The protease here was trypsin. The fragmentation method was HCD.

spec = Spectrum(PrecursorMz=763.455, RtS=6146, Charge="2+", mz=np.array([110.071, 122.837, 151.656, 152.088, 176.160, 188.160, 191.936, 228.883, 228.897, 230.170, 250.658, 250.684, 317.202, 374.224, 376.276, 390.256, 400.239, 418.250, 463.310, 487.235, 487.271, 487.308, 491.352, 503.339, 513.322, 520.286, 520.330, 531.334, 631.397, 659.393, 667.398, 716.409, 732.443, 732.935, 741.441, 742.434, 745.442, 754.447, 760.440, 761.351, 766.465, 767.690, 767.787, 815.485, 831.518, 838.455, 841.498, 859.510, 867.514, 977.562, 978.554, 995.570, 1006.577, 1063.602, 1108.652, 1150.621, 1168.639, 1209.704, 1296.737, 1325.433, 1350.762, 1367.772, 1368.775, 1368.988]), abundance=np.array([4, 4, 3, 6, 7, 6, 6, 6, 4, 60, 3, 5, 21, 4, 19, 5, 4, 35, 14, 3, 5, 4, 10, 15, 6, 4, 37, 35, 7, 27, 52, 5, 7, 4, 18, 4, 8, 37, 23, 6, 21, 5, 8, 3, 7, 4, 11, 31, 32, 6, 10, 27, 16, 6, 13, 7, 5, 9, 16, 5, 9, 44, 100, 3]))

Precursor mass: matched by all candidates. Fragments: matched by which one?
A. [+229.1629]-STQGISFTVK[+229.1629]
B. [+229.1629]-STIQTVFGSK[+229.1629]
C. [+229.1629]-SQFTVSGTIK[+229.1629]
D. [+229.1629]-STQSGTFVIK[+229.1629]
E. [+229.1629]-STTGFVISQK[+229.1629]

[+229.1629]-STIQTVFGSK[+229.1629], listed as B. Matched b and y ions by option: 7 for A, 18 for B, 4 for C, 6 for D and 6 for E.

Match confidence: very strong
Fragment matches: 376.276 (y1); 463.310 (y2); 520.330 (y3); 667.398 (y4); 766.465 (y5); 867.514 (y6); 995.570 (y7); 1108.652 (y8); 1209.704 (y9); 317.202 (b1); 418.250 (b2); 531.334 (b3); 659.393 (b4); 760.440 (b5); 859.510 (b6); 1006.577 (b7); 1063.602 (b8); 1150.621 (b9); 977.562 (y7-H2O); 978.554 (y7-NH3); 400.239 (b2-H2O); 513.322 (b3-H2O); 742.434 (b5-H2O); 841.498 (b6-H2O); 390.256 (a2); 503.339 (a3); 631.397 (a4); 732.443 (a5); 831.518 (a6); 754.447 (p-H2O^2); 230.170 (cleaved tag)